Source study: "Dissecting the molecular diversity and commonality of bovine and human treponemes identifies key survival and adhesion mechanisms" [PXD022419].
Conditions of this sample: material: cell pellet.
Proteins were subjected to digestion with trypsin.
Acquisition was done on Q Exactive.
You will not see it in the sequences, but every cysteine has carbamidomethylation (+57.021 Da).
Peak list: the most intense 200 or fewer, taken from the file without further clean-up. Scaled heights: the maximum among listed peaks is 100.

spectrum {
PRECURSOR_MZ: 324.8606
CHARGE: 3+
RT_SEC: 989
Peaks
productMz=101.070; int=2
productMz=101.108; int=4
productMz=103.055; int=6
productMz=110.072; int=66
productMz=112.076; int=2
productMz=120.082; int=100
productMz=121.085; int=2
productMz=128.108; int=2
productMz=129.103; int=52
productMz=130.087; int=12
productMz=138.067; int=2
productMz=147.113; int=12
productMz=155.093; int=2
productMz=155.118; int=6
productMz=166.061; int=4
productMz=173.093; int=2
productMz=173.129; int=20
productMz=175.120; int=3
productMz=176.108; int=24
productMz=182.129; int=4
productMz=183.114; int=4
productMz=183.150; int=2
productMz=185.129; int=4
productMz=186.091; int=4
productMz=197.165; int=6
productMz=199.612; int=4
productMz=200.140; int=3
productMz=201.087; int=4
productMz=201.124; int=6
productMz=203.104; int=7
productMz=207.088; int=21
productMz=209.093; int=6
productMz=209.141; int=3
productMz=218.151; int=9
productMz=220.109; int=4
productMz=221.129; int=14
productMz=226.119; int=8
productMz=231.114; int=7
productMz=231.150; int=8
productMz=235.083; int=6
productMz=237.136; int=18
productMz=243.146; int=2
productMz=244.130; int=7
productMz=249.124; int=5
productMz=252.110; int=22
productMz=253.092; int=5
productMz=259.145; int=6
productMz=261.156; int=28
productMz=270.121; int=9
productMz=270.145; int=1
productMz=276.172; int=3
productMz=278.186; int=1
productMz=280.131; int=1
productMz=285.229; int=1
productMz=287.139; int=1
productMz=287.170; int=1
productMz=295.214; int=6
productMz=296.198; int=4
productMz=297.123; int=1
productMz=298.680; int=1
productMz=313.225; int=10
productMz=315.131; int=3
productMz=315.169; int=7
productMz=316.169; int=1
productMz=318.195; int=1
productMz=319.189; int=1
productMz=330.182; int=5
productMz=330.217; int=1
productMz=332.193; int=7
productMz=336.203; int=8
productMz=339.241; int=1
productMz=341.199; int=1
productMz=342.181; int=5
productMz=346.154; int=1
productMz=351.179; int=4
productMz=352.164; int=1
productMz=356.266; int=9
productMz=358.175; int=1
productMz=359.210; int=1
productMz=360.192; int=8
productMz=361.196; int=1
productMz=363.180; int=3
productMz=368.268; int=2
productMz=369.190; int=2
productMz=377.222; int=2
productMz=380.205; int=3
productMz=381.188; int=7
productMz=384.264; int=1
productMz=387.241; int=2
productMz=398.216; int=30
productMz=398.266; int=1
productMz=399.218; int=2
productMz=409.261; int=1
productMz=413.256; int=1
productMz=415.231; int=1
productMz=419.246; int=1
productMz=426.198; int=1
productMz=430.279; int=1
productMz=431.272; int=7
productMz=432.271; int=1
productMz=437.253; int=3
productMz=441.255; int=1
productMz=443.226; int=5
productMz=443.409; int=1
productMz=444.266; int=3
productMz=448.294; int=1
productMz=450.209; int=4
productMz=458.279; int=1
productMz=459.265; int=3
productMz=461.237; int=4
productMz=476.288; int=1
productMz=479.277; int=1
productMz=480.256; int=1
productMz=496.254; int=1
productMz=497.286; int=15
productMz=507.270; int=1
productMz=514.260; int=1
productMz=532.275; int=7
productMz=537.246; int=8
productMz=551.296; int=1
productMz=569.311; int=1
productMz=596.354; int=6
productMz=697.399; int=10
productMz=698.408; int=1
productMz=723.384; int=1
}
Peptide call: KFTVVHNK
Est. probability: 99%
Mods: none | Molecular formula: C45H73N13O11 | Precursor error: +4.8 ppm | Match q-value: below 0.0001
Ion assignments: 120.082 -> Imm-F, 110.072 -> Imm-H, 129.103 -> y1-H2O, 398.216 -> y3, 261.156 -> y2, 252.110 -> int(HN), 173.129 -> int(TV-CO), 237.136 -> int(VH), 497.286 -> y4, 221.129 -> int(FT-CO), 147.113 -> y1, 130.087 -> y1-NH3, 697.399 -> y6, 360.192 -> b3-NH3, 336.203 -> int(VVH), 381.188 -> y3-NH3, 244.130 -> y2-NH3, 231.114 -> int(FT-H2O), 259.145 -> b2-NH3, 596.354 -> y5, 201.124 -> int(TV), 249.124 -> int(FT), 199.612 -> y3^2, 183.114 -> int(TV-H2O), 101.108 -> a1, 351.179 -> int(VHN), 209.141 -> int(VH-CO), 459.265 -> b4-NH3, 437.253 -> int(TVVH), 276.172 -> b2, 380.205 -> y3-H2O, 377.222 -> b3, 243.146 -> y2-H2O, 121.085 -> Imm-F+i, 399.218 -> y3+i, 480.256 -> y4-NH3, 476.288 -> b4, 448.294 -> a4, 479.277 -> y4-H2O, 298.680 -> y5^2, 359.210 -> b3-H2O, 458.279 -> b4-H2O, 698.408 -> y6+i, 361.196 -> b3-NH3+i
Apparently also in the isolation window: KALMAENAK (3+, m/z 325.85): 200.140 -> b2, 218.151 -> y2, 313.225 -> b3, 332.193 -> y3, 444.266 -> b4, 461.237 -> y4, 532.275 -> y5